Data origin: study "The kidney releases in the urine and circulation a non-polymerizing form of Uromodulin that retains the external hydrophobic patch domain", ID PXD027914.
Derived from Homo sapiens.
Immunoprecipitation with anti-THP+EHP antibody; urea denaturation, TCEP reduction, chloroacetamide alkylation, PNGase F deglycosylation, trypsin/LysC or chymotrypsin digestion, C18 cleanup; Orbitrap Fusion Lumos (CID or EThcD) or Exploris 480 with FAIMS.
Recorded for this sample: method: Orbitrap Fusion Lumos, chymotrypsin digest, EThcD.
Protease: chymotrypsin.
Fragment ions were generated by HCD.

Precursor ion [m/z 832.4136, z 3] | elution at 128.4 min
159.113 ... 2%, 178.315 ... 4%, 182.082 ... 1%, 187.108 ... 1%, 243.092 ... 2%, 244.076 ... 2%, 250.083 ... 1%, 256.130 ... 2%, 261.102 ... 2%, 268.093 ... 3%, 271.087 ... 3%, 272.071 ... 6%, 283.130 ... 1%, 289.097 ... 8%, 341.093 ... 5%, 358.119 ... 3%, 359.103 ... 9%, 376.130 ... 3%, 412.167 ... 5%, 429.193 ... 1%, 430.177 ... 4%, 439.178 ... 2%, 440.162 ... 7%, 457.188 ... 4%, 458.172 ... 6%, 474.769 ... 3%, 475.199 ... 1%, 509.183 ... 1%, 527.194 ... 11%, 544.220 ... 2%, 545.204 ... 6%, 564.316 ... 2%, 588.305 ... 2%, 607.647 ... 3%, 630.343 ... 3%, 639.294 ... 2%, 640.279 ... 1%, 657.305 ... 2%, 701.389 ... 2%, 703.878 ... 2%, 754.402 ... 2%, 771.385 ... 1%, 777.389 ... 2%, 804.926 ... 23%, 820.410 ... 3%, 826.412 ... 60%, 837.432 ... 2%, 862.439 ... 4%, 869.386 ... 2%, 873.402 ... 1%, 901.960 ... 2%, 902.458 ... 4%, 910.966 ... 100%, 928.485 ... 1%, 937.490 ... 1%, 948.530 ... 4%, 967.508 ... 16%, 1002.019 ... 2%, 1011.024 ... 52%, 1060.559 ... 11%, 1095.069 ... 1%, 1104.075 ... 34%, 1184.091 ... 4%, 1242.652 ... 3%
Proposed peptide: QC[+57.0215]SVSLPDTTFPVDRVERLEF, probability 99%
Precursor mass error: +1.1 ppm
Explained intensity: 84%
Bond coverage: 13 of 20
Specificity: one end was not made by the enzyme
Residues whose order the peaks leave open: P12-D14, R15-E17, R18-F21
Explained peaks: 159.113 int SV-CO, 187.108 int SV, 261.102 a2, 271.087 b2-H2O, 272.071 b2-NH3, 289.097 b2, 358.119 b3-H2O, 359.103 b3-NH3, 376.130 b3, 457.188 b4-H2O, 458.172 b4-NH3, 474.769 y7++, 475.199 b4, 544.220 b5-H2O, 545.204 b5-NH3, 564.316 y4, 630.343 y10++, 657.305 b6-H2O, 703.878 y11++, 754.402 y12++, 804.926 y13++, 826.412 parent-H2O+++, 862.439 y14++, 869.386 b8-H2O, 901.960 y15-H2O++, 902.458 y15-NH3++, 910.966 y15++, 948.530 y7, 967.508 y16++, 1002.019 y17-H2O++, 1011.024 y17++, 1060.559 y18++, 1095.069 y19-H2O++, 1104.075 y19++, 1184.091 y20++, 1242.652 y10-NH3